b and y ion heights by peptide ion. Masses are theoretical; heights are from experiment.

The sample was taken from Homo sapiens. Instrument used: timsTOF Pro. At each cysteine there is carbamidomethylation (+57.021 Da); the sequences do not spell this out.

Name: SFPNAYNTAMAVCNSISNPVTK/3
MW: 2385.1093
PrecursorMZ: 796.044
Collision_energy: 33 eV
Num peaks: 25
248.160 568 y2
347.229 640 y3
444.282 532 y4
446.203 449 b4
517.241 999 b5
558.325 490 y5
560.277 622 y10^2
609.811 281 y11^2
645.330 562 y12^2
645.357 825 y6
680.304 455 b6
758.441 706 y7
794.347 736 b7
845.473 628 y8
895.394 311 b8
935.445 335 y17^2
959.516 508 y9
966.432 305 b9
1076.512 610 y20^2
1097.472 257 b10
1119.546 634 y10
1168.509 269 b11
1218.615 150 y11
1267.578 299 b12
1289.652 359 y12

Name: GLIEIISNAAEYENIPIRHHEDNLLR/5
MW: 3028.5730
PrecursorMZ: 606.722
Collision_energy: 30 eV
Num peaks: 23
401.287 302 y3
413.239 525 b4
448.733 343 y7^2
515.330 47 y4
526.324 359 b5
595.313 999 y9^2
630.357 494 y5
639.408 250 b6
651.855 411 y10^2
700.381 744 y11^2
726.440 364 b7
756.923 520 y12^2
759.400 385 y6
813.945 567 y13^2
878.466 375 y14^2
896.458 239 y7
911.520 265 b9
959.998 505 y15^2
982.557 291 b10
1024.519 500 y16^2
1033.517 47 y8
1060.038 375 y17^2
1189.619 359 y9

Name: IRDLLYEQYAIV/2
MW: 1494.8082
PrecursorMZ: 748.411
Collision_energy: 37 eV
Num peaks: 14
231.170 506 y2
270.192 506 b2
385.219 310 b3
498.303 513 b4
593.329 230 y5
611.388 959 b5
774.451 999 b6
885.435 324 y7
903.493 661 b7
1031.552 668 b8
1194.615 310 b9
1265.652 371 b10
1378.737 257 b11
1382.731 344 y11

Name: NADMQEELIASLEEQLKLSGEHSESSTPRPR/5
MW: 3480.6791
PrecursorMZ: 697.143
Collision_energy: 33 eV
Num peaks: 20
301.114 963 b3
400.722 659 y7^2
508.760 876 y9^2
560.213 659 b5
577.289 565 y10^2
641.810 485 y11^2
670.321 731 y12^2
689.256 586 b6
713.837 767 y13^2
770.379 594 y14^2
800.437 138 y7
818.299 833 b7
834.427 507 y15^2
890.969 384 y16^2
931.383 470 b8
954.998 999 y17^2
1019.519 434 y18^2
1084.041 528 y19^2
1276.159 362 y23^2
1332.701 65 y24^2

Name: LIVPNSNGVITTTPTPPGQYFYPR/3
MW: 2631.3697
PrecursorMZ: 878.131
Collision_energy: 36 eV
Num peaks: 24
227.175 184 b2
326.244 155 b3
435.235 171 y3
514.253 322 y8^2
562.780 999 y9^2
582.303 184 y4
661.830 644 y11^2
712.354 177 y12^2
738.414 174 b7
745.367 229 y5
795.436 180 b8
813.402 213 y14^2
894.504 522 b9
1007.588 229 b10
1027.500 113 y8
1048.526 180 y19^2
1108.636 71 b11
1124.552 119 y9
1154.074 206 y21^2
1209.684 113 b12
1225.600 155 y10
1310.731 113 b13
1322.653 232 y11
1423.700 158 y12

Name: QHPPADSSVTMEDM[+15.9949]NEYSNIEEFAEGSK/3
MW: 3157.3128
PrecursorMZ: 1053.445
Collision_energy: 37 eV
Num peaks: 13
291.166 936 y3
420.209 423 y4
491.246 729 y5
638.314 495 y6
646.294 702 b6
767.357 999 y7
771.814 774 b14^2
828.835 585 b15^2
893.356 729 b16^2
896.400 252 y8
1009.484 486 y9
1210.559 189 y11
1373.622 531 y12

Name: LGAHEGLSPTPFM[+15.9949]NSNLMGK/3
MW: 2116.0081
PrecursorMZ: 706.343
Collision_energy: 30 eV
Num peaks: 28
335.175 461 y3
379.209 406 b4
383.198 563 b8^2
431.725 771 b9^2
455.710 325 y8^2
482.248 487 b10^2
508.251 938 b5
529.244 269 y9^2
530.775 213 b11^2
562.302 46 y5
565.273 664 b6
577.770 705 y10^2
604.309 385 b12^2
649.334 335 y6
676.820 542 y12^2
677.827 497 b13^2
678.357 345 b7
720.336 502 y13^2
734.848 487 b14^2
763.377 355 y7
765.389 538 b8
778.364 289 b15^2
862.442 375 b9
891.928 299 b17^2
910.412 218 y8
963.489 999 b10
1057.480 218 y9
1154.533 289 y10